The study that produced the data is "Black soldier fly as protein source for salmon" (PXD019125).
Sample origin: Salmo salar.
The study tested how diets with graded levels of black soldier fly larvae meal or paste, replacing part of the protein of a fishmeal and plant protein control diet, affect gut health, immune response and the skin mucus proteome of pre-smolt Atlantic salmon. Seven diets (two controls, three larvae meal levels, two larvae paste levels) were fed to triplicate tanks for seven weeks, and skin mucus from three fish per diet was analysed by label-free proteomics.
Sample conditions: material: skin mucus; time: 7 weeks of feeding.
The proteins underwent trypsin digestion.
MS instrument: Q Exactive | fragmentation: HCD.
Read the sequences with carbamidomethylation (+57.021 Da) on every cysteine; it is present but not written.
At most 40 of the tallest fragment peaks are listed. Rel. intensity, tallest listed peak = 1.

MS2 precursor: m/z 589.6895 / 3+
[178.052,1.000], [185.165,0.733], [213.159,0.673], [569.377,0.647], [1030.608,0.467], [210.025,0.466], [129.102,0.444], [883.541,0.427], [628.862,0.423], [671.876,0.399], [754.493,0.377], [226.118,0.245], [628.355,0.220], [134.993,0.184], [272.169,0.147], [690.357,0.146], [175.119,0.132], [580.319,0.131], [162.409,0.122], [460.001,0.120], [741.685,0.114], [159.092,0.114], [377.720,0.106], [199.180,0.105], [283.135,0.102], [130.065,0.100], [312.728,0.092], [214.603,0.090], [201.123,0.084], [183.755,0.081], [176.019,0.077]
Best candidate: VLIVSPQFEGKPLLAR
Estimated probability: 99%
Elemental formula: C83H139N21O21; Mass error: +0.7 ppm; Species: Salmo salar; Order not fixed by the main ion series: V1-L2, I3-V4, P6-Q7, G10-K11, P12-A15
Fragment ions: 175.119: y_1 +R; 569.377: y_5; 754.493: y_7 +GK; 883.541: y_8 +E; 1030.608: y_9 +F; 628.355: y_11^2+ +PQ; 671.876: y_12^2+ +S; 213.159: b_2 +VL; 185.165: a_2; 226.118: internal PQ